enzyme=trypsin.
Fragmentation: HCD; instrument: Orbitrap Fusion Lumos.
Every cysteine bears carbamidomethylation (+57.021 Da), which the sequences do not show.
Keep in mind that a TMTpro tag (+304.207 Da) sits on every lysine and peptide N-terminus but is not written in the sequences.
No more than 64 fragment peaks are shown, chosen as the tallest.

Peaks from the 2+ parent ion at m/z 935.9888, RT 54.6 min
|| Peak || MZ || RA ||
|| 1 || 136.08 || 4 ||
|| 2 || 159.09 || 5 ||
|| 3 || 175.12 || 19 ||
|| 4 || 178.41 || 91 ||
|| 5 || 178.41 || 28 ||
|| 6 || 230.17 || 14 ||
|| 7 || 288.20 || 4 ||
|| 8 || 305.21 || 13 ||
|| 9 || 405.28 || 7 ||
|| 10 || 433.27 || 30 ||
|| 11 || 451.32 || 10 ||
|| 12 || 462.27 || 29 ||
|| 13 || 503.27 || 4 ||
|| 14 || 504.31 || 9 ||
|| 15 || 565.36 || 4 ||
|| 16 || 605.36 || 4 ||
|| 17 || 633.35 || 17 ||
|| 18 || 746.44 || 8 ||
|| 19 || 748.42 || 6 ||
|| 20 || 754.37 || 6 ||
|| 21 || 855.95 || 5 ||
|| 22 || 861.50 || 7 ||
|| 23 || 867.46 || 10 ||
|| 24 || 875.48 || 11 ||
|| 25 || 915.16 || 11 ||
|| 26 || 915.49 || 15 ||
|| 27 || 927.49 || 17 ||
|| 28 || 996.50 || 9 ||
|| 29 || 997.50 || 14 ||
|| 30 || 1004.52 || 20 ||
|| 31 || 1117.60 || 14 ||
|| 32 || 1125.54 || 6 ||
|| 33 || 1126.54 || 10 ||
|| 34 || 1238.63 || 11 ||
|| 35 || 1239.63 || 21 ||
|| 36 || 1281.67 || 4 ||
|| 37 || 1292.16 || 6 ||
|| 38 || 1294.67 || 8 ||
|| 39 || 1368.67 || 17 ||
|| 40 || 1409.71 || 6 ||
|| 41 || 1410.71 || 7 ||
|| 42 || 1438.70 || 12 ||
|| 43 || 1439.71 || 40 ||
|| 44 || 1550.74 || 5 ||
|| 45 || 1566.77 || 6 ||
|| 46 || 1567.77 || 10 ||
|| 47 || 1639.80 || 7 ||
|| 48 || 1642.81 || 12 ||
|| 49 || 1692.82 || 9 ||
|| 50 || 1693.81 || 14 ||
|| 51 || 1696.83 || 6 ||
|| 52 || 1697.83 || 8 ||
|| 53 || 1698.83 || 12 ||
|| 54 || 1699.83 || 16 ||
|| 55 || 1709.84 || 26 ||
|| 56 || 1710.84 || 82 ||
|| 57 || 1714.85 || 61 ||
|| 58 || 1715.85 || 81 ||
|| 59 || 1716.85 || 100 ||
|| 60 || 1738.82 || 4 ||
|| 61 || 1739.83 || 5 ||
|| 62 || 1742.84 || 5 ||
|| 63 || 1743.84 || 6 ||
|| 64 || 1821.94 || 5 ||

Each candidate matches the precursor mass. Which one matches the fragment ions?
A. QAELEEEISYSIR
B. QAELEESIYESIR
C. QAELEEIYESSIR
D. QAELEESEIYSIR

(C)
Looking at matched b and y ions, we get 14 for A, 14 for B, 17 for C and 14 for D.

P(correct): 99%
Annotated peaks: 136.08: Y immonium; 175.12: y1; 288.20: y2; 305.21: cleaved tag; 405.28: a1; 433.27: b1; 462.27: y4; 504.31: b2; 605.36: a3; 633.35: b3; 746.44: b4; 754.37: y6; 867.46: y7; 875.48: b5; 996.50: y8; 1004.52: b6; 1117.60: b7; 1125.54: y9; 1238.63: y10; 1409.71: b9; 1410.71: b9 13C; 1438.70: y12